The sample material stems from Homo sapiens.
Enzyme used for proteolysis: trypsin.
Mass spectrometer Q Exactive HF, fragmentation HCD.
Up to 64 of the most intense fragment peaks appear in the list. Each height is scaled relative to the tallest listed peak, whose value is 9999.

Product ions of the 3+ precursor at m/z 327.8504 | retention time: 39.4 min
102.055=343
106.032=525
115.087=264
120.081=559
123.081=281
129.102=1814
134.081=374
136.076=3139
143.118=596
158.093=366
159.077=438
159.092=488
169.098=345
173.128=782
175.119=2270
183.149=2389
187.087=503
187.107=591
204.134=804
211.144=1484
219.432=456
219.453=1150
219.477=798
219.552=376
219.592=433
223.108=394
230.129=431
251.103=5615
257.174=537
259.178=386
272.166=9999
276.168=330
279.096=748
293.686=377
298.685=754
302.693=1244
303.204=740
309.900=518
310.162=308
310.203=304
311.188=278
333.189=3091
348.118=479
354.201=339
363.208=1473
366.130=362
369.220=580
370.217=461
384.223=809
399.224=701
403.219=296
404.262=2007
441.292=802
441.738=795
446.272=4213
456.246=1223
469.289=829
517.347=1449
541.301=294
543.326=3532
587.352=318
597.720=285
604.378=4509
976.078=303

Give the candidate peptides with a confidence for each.
VDYSITKR (confidence 99%)

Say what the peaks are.
136.076 → Imm-Y
158.093 → y1-NH3
175.119 → y1
187.107 → a2
259.178 → y4++
293.686 → y5-H2O++
302.693 → y5++
348.118 → internal-DYS-H2O
366.130 → internal-DYS
384.223 → y6++
404.262 → y3
441.738 → y7++
517.347 → y4
587.352 → y5-NH3
604.378 → y5

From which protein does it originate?
Transformer-2 protein homolog alpha (TRA2A, Q13595), residues 192 to 199.

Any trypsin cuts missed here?
Yes; the enzyme missed 1, after K7.

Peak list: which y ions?
y1, y3, y4, y5, y6 and y7.